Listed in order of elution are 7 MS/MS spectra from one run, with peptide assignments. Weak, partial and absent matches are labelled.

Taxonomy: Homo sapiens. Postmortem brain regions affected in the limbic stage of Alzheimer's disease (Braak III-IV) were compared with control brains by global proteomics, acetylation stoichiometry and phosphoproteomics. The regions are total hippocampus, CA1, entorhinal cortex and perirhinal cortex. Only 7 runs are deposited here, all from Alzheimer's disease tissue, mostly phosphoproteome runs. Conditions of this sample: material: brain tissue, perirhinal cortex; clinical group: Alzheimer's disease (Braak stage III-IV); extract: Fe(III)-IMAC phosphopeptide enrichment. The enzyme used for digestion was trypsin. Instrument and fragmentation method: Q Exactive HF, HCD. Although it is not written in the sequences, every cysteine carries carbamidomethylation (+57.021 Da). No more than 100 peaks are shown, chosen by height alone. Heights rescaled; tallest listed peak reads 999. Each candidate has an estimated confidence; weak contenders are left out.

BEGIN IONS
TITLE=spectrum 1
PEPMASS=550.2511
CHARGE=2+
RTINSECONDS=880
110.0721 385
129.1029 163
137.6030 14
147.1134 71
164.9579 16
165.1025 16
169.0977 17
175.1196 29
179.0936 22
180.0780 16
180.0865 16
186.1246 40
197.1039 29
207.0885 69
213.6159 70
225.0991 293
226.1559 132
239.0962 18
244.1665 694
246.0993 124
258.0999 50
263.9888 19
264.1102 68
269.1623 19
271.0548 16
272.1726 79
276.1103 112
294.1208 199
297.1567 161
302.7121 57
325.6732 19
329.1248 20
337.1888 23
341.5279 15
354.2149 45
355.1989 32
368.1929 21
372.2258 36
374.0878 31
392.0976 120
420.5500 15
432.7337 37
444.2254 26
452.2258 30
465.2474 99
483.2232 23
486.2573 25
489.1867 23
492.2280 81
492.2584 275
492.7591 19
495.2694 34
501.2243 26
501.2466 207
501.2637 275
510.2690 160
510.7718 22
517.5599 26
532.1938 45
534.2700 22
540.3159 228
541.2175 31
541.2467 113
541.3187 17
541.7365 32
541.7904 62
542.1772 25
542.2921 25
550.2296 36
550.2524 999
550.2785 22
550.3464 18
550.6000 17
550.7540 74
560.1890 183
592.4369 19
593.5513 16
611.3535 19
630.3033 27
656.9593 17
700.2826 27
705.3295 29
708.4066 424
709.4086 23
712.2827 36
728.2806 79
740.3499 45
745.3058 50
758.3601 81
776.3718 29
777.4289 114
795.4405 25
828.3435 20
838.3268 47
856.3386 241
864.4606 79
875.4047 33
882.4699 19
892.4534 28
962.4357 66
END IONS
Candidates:
1) HSS[Phospho]PAPAQPK [99%]
Fragment assignments:
- y1, 147.11
- y2, 244.17
- y3, 372.23
- y5, 540.32
- y6, 611.35
- y7, 708.41
- y8, 875.40
- y9, 962.44
- b2, 225.10
- b3, 392.10
- b5, 560.19
- b6 2+, 329.12
- b7, 728.28
- b8, 856.34
- y1-H2O, 129.10
- y2-H2O, 226.16
- y3-H2O, 354.21
- y3-NH3, 355.20
- y8-H3PO4, 777.43
- y9-H3PO4, 864.46
- y9-H3PO4 2+, 432.73
- b2-H2O, 207.09
- b3-H3PO4, 294.12
- b3-H2O, 374.09
- b5-H2O, 542.18
- b7-H3PO4, 630.30
- b8-H3PO4, 758.36
- b8-H2O, 838.33
- a2, 197.10
- a5, 532.19
- a7, 700.28
- a8, 828.34
- parent-H3PO4 2+, 501.26
- parent-H2O 2+, 541.25
- parent-NH3 2+, 541.74
- parent 2+, 550.25
- internal-PA, 169.10
- internal-PAQ, 297.16
- internal-PAPA, 337.19
- internal-APAQ, 368.19
- internal-PAPAQ, 465.25
- H immonium, 110.07
- y5 isotope, 541.32
- y7 isotope, 709.41

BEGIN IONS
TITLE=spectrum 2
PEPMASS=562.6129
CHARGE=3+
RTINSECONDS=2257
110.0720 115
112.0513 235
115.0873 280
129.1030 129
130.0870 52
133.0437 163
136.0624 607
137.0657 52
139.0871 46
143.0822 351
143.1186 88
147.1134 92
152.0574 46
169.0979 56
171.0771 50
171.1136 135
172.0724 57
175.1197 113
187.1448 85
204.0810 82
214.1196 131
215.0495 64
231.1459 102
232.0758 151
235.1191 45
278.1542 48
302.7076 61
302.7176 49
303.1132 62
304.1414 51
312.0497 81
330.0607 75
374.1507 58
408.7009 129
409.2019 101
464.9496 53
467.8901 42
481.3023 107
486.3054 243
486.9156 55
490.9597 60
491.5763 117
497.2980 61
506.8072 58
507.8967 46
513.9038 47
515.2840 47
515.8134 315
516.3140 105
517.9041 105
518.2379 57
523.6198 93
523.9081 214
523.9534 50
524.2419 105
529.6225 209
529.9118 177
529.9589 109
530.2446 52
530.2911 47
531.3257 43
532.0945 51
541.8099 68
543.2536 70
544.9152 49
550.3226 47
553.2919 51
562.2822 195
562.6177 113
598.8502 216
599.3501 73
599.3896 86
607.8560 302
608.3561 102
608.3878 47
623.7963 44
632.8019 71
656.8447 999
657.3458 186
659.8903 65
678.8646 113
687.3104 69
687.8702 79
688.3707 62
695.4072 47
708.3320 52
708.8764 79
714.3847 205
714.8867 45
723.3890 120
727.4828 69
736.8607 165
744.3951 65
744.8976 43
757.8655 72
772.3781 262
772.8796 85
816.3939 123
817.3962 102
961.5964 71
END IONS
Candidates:
1) AAACPSS[Phospho]PHKIPLTR [98%]
Fragment assignments:
- y1, 175.12
- y4, 486.31
- y5, 599.39
- y6, 727.48
- y8, 961.60
- y8 2+, 481.30
- y11 2+, 656.84
- y12 2+, 736.86
- y12 3+, 491.58
- y13 2+, 772.38
- b2, 143.08
- b3, 214.12
- b4, 374.15
- y9-H3PO4 2+, 515.81
- y11-H3PO4 2+, 607.86
- y12-H3PO4 2+, 687.87
- y13-H3PO4 2+, 723.39
- a2, 115.09
- internal-AAC, 303.11
- H immonium, 110.07
- C(cam) immonium, 133.04
- y9-H3PO4 2+ isotope, 516.31
- y11-H3PO4 2+ isotope, 608.36
- y11 2+ isotope, 657.35
- y12-H3PO4 2+ isotope, 688.37
- y13 2+ isotope, 772.88

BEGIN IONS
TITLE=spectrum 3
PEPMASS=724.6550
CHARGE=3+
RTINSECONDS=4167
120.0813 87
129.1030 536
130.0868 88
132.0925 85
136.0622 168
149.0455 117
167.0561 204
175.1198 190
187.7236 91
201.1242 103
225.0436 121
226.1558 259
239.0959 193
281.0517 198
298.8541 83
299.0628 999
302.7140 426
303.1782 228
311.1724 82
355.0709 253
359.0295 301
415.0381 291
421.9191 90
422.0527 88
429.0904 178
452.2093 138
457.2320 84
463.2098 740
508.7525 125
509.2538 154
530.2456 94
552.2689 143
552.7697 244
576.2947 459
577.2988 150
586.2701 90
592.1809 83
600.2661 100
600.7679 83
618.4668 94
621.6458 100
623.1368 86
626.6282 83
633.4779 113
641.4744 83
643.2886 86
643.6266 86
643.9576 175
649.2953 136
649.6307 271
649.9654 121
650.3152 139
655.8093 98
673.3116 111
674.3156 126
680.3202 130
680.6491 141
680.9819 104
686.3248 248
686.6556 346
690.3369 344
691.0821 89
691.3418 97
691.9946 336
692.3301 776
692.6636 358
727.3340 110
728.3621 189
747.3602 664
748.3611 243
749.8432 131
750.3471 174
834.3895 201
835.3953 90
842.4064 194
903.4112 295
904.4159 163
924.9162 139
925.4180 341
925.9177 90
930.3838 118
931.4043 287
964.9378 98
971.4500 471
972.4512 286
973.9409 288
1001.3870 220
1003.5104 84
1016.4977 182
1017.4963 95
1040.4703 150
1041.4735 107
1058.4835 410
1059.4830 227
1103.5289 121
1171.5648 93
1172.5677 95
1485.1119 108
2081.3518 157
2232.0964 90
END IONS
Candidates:
1) KPPEFEGGESLS[Phospho]SGNLCQR [98%]
Fragment assignments:
- y1, 175.12
- y2, 303.18
- y3, 463.21
- y4, 576.29
- y5, 690.34
- y6, 747.36
- y7, 834.39
- y8, 1001.39
- b2, 226.16
- b6, 728.36
- b8, 842.41
- b9, 971.45
- b10, 1058.48
- b11, 1171.56
- y5-NH3, 673.31
- y8-H3PO4, 903.41
- y8-H3PO4 2+, 452.21
- y9-H3PO4, 1016.50
- y9-H3PO4 2+, 508.75
- y10-H3PO4, 1103.53
- y10-H3PO4 2+, 552.27
- y17-H3PO4 2+, 924.92
- b10-H2O, 1040.47
- b15-H3PO4 2+, 749.84
- parent-H3PO4 3+, 691.99
- internal-PPEFE, 600.27
- F immonium, 120.08
- y9-H3PO4 2+ isotope, 509.25
- y4 isotope, 577.30
- y5 isotope, 691.34
- parent-H3PO4 3+ isotope, 692.33
- parent-H3PO4 3+ 2nd isotope, 692.66
- y6 isotope, 748.36
- b15-H3PO4 2+ isotope, 750.35
- y7 isotope, 835.40
- y8-H3PO4 isotope, 904.42
- b9 isotope, 972.45
- y9-H3PO4 isotope, 1017.50
- b10-H2O isotope, 1041.47
- b10 isotope, 1059.48
- b11 isotope, 1172.57

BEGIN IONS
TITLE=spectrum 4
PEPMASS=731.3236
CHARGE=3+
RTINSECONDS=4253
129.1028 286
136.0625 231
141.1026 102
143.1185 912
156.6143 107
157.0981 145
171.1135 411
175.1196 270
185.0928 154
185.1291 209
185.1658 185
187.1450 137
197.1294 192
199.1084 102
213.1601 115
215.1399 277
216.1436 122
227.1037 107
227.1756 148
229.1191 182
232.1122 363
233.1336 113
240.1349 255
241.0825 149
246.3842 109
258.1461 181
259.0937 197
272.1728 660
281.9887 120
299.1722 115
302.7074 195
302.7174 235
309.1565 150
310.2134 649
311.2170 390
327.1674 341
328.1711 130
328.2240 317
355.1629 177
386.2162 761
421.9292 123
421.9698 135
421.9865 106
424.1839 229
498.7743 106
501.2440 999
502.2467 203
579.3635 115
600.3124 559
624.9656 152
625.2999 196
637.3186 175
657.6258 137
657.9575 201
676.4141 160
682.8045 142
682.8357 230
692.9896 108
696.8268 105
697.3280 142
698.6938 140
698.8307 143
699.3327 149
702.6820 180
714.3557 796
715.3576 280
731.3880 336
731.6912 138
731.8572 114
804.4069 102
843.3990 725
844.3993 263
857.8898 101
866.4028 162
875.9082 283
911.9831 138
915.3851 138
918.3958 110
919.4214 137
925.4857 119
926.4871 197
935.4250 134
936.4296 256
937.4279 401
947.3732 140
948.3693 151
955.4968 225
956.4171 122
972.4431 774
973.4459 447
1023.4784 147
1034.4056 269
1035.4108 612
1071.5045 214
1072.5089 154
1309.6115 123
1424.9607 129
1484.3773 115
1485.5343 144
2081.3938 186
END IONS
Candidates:
1) GLSSPEQS[Phospho]PGTVEENVDNPR [95%]
Fragment assignments:
- y1, 175.12
- y2, 272.17
- y3, 386.22
- y4, 501.24
- y5, 600.31
- y6, 714.36
- y7, 843.40
- y8, 972.44
- y9, 1071.50
- b2, 171.11
- b3, 258.15
- b7, 699.33
- y6-NH3, 697.33
- y12-NH3, 1309.61
- y16-H2O 2+, 915.39
- b3-H2O, 240.13
- b4-H2O, 327.17
- b11-H3PO4, 1023.48
- a2, 143.12
- internal-PEQ, 355.16
- b4-H2O isotope, 328.17
- y4 isotope, 502.25
- y6 isotope, 715.36
- y7 isotope, 844.40
- y8 isotope, 973.45
- y9 isotope, 1072.51

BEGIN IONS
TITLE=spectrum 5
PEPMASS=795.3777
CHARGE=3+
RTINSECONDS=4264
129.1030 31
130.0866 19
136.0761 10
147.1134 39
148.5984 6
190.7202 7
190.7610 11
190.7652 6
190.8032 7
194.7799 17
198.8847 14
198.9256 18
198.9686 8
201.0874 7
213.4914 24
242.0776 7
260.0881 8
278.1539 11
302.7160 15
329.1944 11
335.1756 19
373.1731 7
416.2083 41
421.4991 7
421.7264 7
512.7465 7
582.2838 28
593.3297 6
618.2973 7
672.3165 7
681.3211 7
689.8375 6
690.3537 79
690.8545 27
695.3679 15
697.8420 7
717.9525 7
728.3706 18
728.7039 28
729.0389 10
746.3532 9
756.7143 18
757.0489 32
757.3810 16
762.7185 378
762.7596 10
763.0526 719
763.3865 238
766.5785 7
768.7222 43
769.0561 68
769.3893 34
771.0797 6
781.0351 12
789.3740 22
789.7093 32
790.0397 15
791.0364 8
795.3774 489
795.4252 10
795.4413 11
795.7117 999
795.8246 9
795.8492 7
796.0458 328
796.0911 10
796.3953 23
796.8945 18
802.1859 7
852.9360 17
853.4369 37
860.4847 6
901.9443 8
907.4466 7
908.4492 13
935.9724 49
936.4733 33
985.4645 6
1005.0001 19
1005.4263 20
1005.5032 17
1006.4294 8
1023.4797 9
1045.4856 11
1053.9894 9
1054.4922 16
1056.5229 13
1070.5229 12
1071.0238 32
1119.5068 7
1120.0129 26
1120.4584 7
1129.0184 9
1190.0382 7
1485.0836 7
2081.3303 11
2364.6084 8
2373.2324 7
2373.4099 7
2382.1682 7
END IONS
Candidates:
1) MQRPS[Phospho]LPDLSRPNTTSSTGMK [90%]
Fragment assignments:
- y1, 147.11
- y2, 278.15
- y3, 335.18
- y10, 1023.48
- y13 2+, 690.35
- y16 2+, 852.94
- b3, 416.21
- b8, 1005.43
- b11 2+, 681.32
- b19 2+, 1053.99
- b20 2+, 1119.51
- y1-H2O, 129.10
- y1-NH3, 130.09
- y18-H3PO4 2+, 935.97
- y19-NH3 2+, 1054.49
- b5-H3PO4, 582.28
- b6-H3PO4, 695.37
- b8-H3PO4, 907.45
- b11-H2O 2+, 672.32
- b19-H3PO4 2+, 1005.00
- b19-NH3 2+, 1045.49
- b20-H3PO4 2+, 1070.52
- parent-H3PO4 3+, 762.72
- parent-H2O 3+, 789.37
- parent 3+, 795.38
- y13 2+ isotope, 690.85
- parent-H3PO4 3+ isotope, 763.05
- parent-H3PO4 3+ 2nd isotope, 763.39
- parent-H2O 3+ isotope, 789.71
- parent-H2O 3+ 2nd isotope, 790.04
- parent 3+ isotope, 795.71
- parent 3+ 2nd isotope, 796.05
- y18-H3PO4 2+ isotope, 936.47
- b19-H3PO4 2+ isotope, 1005.50
- b8 isotope, 1006.43

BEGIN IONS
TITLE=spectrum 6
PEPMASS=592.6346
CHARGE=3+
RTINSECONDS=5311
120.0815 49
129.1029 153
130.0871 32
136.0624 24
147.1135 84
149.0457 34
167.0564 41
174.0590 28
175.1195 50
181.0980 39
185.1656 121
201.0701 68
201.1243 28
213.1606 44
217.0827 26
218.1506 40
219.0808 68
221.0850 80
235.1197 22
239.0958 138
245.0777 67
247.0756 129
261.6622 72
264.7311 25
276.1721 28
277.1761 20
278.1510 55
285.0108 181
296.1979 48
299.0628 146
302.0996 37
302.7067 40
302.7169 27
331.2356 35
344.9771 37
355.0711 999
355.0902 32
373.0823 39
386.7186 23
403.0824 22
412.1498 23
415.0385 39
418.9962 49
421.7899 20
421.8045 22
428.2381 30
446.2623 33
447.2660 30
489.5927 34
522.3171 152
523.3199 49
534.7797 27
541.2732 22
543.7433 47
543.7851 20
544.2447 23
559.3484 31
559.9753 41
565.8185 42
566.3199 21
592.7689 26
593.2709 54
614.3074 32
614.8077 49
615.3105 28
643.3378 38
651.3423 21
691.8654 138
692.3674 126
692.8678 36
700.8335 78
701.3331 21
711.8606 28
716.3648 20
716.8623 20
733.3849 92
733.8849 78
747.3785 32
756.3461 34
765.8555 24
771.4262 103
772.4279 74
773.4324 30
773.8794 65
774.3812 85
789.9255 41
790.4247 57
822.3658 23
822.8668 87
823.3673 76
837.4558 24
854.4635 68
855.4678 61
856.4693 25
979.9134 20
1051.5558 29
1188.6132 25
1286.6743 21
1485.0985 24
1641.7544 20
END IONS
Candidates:
1) VLT[Phospho]PPHDVDSLPHLR [99%]
Fragment assignments:
- y1, 175.12
- y4, 522.32
- y4 2+, 261.66
- y7, 837.46
- y9, 1051.56
- y10, 1188.61
- y11 2+, 643.34
- y12 2+, 691.87
- b2, 213.16
- y13-H3PO4 2+, 733.38
- y14-H3PO4 2+, 789.93
- b3-H3PO4, 296.20
- a2, 185.17
- parent-H3PO4 3+, 559.98
- y4 isotope, 523.32
- y12 2+ isotope, 692.37
- y12 2+ 2nd isotope, 692.87
- y13-H3PO4 2+ isotope, 733.88
- y14-H3PO4 2+ isotope, 790.42

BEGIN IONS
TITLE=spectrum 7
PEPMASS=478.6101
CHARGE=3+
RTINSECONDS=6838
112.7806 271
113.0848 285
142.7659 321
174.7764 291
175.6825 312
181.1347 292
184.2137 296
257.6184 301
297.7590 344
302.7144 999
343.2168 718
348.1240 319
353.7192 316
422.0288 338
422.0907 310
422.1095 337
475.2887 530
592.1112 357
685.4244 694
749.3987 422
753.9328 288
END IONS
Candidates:
1) KLS[Phospho]LNIPIITGGK [60%]
2) another sequence or form [40%]
Fragment assignments:
- y5, 475.29
- y7, 685.42
- y7 2+, 343.22
- b6, 749.40
- b2-NH3 2+, 113.08